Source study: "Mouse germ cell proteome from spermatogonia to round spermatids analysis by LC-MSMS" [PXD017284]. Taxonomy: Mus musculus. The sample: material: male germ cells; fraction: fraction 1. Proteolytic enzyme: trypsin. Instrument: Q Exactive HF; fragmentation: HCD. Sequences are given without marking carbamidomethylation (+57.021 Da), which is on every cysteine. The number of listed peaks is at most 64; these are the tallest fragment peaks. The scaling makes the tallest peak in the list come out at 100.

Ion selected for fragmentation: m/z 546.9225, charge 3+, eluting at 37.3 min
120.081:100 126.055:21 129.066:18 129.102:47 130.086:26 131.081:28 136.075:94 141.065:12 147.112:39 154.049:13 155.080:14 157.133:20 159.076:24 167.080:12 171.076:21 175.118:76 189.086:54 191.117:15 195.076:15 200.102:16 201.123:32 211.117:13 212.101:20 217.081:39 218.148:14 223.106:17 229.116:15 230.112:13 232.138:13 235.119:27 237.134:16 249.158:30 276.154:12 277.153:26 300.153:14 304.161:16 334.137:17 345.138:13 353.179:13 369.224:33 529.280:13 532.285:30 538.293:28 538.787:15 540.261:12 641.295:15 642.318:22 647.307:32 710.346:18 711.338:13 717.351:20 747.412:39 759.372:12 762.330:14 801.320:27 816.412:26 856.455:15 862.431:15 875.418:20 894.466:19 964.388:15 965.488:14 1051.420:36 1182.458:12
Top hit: ARPTTDSFDDYPPR as its M+1 isotope
How sure: fairly high
Modified residues: none | Molecular formula: C71H104N20O25 | Monoisotopic mass: 1636.7481 Da | Explained intensity: 29% | Bond coverage: 6 of 13 | Residues whose order the peaks leave open: A1-D6, S7-F8
Identified fragments: immonium F at 120.081, immonium Y at 136.075, y1 at 175.118, y3 at 369.224, y5 at 647.307, y4 at 532.285, b6 at 642.318, y6 at 762.330, internal PTT at 300.153, b2-NH3 at 211.117, b7-H2O at 711.338
Apparently also in the isolation window: ASADLMSYCEEHAR/3 at m/z 547.23, with b2 at 159.076, b3 at 230.112, b4 at 345.138, y5 at 641.295, y7 at 964.388, y8 at 1051.420, y9 at 1182.458